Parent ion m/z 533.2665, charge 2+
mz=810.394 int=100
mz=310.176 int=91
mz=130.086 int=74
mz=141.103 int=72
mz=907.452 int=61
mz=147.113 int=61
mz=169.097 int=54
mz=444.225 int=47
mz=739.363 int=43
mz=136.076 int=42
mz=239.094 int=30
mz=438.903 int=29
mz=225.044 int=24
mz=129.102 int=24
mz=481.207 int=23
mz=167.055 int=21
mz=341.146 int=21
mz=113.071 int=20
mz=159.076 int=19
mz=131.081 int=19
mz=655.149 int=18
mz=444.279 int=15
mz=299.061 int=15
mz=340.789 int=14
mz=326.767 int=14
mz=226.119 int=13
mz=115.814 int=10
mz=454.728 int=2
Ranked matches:
1) GTPAGDSAVYK (prob. 99%)
PTMs: none
Calculated monoisotopic mass: 1064.5138 Da
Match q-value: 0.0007
Observed mass: 1064.518 Da
Residues the ladder does not order: G1-T2, G5-V9
Peak assignments:
y8	810.394
y2	310.176
y1-17	130.086
internal PA-28	141.103
y9	907.452
y1	147.113
internal PA	169.097
y7	739.363
immonium Y	136.076
y1-18	129.102
b6-18	481.207
internal PAGD	341.146
b2	159.076
a2	131.081
internal PAG	226.119

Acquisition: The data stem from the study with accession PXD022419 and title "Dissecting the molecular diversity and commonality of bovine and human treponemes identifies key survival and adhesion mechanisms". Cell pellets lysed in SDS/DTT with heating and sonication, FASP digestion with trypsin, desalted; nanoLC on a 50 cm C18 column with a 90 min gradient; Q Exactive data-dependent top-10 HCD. Sample conditions: material: cell pellet. Digested with trypsin. Instrument used: Q Exactive.